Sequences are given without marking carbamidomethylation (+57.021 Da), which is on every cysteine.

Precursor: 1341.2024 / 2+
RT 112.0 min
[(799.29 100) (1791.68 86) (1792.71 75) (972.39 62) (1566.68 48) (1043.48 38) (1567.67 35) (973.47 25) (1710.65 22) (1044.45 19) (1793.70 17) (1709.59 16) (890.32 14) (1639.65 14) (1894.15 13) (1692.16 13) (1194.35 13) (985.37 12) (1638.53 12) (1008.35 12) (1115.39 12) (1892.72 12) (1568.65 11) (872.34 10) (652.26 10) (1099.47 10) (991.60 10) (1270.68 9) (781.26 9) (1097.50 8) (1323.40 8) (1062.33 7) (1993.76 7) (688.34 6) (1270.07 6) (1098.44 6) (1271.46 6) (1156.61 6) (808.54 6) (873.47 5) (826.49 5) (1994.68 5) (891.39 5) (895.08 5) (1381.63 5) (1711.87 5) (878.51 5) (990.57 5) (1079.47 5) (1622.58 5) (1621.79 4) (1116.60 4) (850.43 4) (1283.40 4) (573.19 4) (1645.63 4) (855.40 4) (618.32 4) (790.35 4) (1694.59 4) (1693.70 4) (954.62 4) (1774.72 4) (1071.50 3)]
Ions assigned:
1791.68 → y18
1792.71 → y18 isotope
972.39 → y10
1566.68 → y16
1043.48 → y11
1567.67 → y16 isotope
973.47 → y10 isotope
1044.45 → y11 isotope
1709.59 → b16
890.32 → b8
1639.65 → b15 isotope
1194.35 → b11-H2O
1638.53 → b15
1115.39 → b10
1892.72 → y19
872.34 → b8-H2O
1270.68 → y13
1097.50 → b10-H2O
1993.76 → y20
688.34 → b6
1156.61 → y12
873.47 → b8-H2O isotope
1994.68 → y20 isotope
891.39 → b8 isotope
1381.63 → y14-NH3
1621.79 → b15-NH3
1283.40 → b12
573.19 → b5
618.32 → y6
1774.72 → y18-NH3
Sequence: M[+15.9949]AQILDTTPQPAQNIAPSAVIDATAK (99%)
Chemical formula: C115H193N31O40S; Mass error: +6.0 ppm; Matched intensity: 62%; Bond coverage: 11 of 25; Protein match: UDP-3-O-(3-hydroxymyristoyl)glucosamine N-acyltransferase (lpxD, P65323); Residues whose order the peaks leave open: M1-L5, P9-Q10, P11-A12, P17-V20, I21-K26

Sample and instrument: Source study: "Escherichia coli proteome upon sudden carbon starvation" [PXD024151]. The specimen is from Escherichia coli. The study compares the proteome of Escherichia coli in exponential growth in LB with cells that were suddenly shifted to carbon-free M9 salts for 4 hours. Each condition has two biological replicates, analysed label-free. Experimental condition: material: cells. Proteins were proteolysed with trypsin. Instrument: LTQ Orbitrap Elite (fragmentation by CID). Fragment m/z values are accurate only to about 0.5.